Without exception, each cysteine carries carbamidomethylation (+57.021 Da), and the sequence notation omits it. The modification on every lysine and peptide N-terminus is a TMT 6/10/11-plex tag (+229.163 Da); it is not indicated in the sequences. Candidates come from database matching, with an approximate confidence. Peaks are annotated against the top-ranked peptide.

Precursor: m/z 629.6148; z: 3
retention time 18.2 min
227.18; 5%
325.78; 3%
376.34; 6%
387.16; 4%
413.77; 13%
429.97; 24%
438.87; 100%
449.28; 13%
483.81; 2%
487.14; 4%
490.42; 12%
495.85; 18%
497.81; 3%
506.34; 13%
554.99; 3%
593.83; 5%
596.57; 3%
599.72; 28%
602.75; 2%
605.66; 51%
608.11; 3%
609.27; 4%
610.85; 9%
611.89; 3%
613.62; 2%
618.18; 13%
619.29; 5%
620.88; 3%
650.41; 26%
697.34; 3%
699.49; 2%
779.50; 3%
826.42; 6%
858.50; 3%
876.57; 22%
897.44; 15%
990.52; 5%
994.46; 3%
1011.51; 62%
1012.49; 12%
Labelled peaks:
- y1, 376.34
- y2, 490.42
- y3, 650.41
- y3 2+, 325.78
- y4, 779.50
- y5, 876.57
- y5 2+, 438.87
- y6, 990.52
- y6 2+, 495.85
- b3, 697.34
- b4, 826.42
- b4 2+, 413.77
- b5, 897.44
- b5 2+, 449.28
- b6, 1011.51
- b6 2+, 506.34
- b7 2+, 554.99
- b9 2+, 699.49
- y5-H2O, 858.50
- y5-H2O 2+, 429.97
- b6-NH3, 994.46
- b6 M+1, 1012.49
Assignment: CCM[+15.9949]EANPECNK - very strong
Elemental formula: C68[13C]8H125N19[15N]2O26S4
Monoisotopic mass: 1885.8197 Da
Error: +1.5 ppm
Bond coverage: 8 of 10
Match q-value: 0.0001
Measured neutral mass: 1885.823 Da
Order taken from the database: C1-M3

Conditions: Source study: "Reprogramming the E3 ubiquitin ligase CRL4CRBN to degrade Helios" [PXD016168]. Species sampled: Homo sapiens. Recorded for this sample: run type: fraction series; strain: Jurkat; material: cells; health: T-cell acute lymphoblastic leukemia cell line; time: 4 hours; tmt channels: vehicle (DMSO) x3, ALV1 1 µM, ALV2 1 µM; fraction: 12. Enzyme: trypsin. The spectra come from Orbitrap Fusion Lumos, and fragmentation was by CID. Fragments were measured at unit resolution, so match them within 0.5 m/z.